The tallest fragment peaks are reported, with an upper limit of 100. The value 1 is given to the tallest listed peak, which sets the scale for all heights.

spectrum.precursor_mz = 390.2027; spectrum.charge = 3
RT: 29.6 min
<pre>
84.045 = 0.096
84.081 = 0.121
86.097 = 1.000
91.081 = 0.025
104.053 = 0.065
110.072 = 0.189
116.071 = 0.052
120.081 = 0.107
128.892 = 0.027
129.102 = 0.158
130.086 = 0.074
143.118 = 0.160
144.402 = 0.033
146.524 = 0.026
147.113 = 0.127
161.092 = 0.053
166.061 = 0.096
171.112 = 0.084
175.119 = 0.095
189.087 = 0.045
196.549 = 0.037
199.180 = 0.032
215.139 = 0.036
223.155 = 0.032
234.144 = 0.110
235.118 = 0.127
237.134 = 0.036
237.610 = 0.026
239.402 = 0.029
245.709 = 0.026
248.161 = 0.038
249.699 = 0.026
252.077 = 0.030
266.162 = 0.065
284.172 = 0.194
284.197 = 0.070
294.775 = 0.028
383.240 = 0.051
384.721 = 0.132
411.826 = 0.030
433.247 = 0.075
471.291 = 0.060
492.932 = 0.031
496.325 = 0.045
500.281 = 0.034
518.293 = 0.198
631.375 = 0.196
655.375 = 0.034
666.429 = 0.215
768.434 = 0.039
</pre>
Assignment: TSDPHITLER, 99%
Chemical formula: C49H81N15O18; Bonds covered: 6 of 9; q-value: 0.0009; Neutral mass: 1167.586 Da
Interpreted peaks: 175.119 -> y1, 518.293 -> y4, 631.375 -> y5, 768.434 -> y6, 384.721 -> y6^2+, 433.247 -> y7^2+, 189.087 -> b2, 500.281 -> y4-H2O, 161.092 -> a2, 215.139 -> internal IT, 235.118 -> internal PH, 84.045 -> Imm-E-H2O, 86.097 -> Imm-L/I, 110.072 -> Imm-H

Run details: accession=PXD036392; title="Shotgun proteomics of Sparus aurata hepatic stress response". In terms of species, the sample is from Sparus aurata. Sample details: material: liver; trial: hypoxia; time: 48 h. Digestion: trypsin. Data acquired on Q Exactive.